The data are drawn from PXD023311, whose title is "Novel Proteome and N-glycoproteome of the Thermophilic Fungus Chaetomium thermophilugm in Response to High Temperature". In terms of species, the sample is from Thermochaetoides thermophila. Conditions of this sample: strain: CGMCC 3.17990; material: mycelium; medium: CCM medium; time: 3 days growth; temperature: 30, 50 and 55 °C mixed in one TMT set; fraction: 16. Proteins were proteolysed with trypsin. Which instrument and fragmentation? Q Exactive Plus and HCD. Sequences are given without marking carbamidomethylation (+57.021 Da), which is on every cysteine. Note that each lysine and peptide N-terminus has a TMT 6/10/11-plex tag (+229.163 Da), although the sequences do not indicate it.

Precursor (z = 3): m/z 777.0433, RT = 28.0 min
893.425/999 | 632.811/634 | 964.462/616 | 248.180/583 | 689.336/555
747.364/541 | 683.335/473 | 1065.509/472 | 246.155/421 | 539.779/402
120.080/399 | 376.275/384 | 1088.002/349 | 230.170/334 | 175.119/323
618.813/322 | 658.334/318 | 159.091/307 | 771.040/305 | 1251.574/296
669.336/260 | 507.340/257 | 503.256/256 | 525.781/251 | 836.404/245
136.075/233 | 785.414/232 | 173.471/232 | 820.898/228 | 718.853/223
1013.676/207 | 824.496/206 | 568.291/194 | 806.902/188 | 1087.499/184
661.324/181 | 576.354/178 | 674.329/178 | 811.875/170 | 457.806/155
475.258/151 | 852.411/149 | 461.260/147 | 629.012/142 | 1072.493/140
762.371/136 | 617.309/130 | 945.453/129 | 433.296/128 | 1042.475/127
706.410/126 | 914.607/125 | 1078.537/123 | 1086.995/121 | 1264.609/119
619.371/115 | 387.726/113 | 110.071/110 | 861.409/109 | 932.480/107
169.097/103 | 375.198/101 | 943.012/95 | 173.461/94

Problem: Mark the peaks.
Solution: 175.119 y1, 246.155 y2, 375.198 y3, 503.256 y4, 689.336 y5, 836.404 y6, 893.425 y7, 964.462 y8, 1065.509 y9, 1251.574 y11, 475.258 b5^2, 539.779 b6^2, 568.291 b7^2, 1264.609 b8, 632.811 b8^2, 683.335 b9^2, 718.853 b10^2, 747.364 b11^2, 820.898 b12^2, 785.414 b4-NH3, 932.480 b5-NH3, 674.329 b9-H2O^2, 771.040 parent-H2O^3, 120.080 imm(F), 159.091 imm(W), 230.170 cleaved tag

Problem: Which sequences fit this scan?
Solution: REWTFEGETAGFWQEAR
Certainty: 99%

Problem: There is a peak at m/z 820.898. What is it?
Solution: That peak, m/z 820.898, is b12^2: the first 12 residues (REWTFEGETAGF), charge 2+.

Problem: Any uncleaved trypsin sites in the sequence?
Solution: 1 found, after R1.

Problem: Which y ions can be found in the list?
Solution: y1, y2, y3, y4, y5, y6, y7, y8, y9 and y11.